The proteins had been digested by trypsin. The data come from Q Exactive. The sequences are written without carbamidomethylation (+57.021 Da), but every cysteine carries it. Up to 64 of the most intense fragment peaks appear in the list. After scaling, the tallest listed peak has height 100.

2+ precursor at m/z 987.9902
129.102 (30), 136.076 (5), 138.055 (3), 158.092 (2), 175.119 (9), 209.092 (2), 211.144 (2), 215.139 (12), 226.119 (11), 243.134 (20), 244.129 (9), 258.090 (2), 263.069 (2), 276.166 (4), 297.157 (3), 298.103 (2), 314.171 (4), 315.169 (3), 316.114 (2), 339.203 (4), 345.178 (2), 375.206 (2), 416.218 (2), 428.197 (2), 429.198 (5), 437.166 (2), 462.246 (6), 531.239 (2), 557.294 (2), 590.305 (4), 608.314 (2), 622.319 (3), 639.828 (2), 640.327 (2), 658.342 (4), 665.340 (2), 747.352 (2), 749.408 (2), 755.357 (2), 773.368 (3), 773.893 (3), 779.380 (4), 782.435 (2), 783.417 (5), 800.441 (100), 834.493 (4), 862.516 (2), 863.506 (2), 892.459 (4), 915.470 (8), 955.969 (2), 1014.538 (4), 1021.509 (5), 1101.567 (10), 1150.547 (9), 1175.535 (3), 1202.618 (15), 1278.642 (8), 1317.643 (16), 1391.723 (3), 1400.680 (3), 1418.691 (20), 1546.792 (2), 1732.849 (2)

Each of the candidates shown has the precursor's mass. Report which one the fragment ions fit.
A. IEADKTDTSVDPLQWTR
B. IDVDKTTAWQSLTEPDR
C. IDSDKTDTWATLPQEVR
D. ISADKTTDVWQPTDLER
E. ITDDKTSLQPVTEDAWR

A (IEADKTDTSVDPLQWTR). Ion types: b and y; matched: 21 for A, 1 for B, 2 for C, 1 for D and 2 for E.

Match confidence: near certain, 99%
Assignments: 175.119 y1; 276.166 y2; 462.246 y3; 590.305 y4; 800.441 y6; 915.470 y7; 1014.538 y8; 1101.567 y9; 1202.618 y10; 1317.643 y11; 1418.691 y12; 1546.792 y13; 773.893 y13^2; 1732.849 y15; 243.134 b2; 314.171 b3; 429.198 b4; 557.294 b5; 658.342 b6; 773.368 b7; 1175.535 b11; 158.092 y1-17; 782.435 y6-18; 783.417 y6-17; 1400.680 y12-18; 640.327 b6-18; 755.357 b7-18; 215.139 a2; 211.144 int. PL; 244.129 int. DK; 298.103 int. EAD-18; 315.169 int. ADK; 316.114 int. EAD; 339.203 int. PLQ; 345.178 int. DKT
Looks chimeric with: ASYDM(+15.99)IKEELNGTFAGGR, 2+, precursor 987.97. Ions: 437.166 b4; 608.314 y6; 665.340 y7; 779.380 y8; 892.459 y9; 1021.509 y10; 1150.547 y11; 1278.642 y12; 1391.723 y13